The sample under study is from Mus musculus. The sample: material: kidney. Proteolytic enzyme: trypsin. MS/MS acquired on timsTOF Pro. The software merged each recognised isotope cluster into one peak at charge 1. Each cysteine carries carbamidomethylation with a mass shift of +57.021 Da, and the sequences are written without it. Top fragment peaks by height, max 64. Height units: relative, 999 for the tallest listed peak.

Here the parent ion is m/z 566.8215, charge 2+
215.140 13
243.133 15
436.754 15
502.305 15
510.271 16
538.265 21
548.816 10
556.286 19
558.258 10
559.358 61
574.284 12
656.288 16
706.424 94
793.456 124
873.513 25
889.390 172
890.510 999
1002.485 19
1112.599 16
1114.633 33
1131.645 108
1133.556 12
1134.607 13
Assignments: y4 559.358, y5 706.424, y6 793.456, y7 890.510, y8^2 502.305, b2 243.133, b5 574.284, y7-H2O^2 436.754, b5-H2O 556.286, a2 215.140
Putative peptide: ELPSFLGK[hydroxyisobutyryl]R (good, 85%)
Mods: hydroxyisobutyrylation on K8
Chemical formula: C52H85N13O15
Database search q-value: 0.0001
Source protein: Protein S100-A4 (S100a4, P07091)
Protein's organism: Mus musculus
Neutral mass: 1131.628 Da
Order not fixed by the main ion series: L6-R9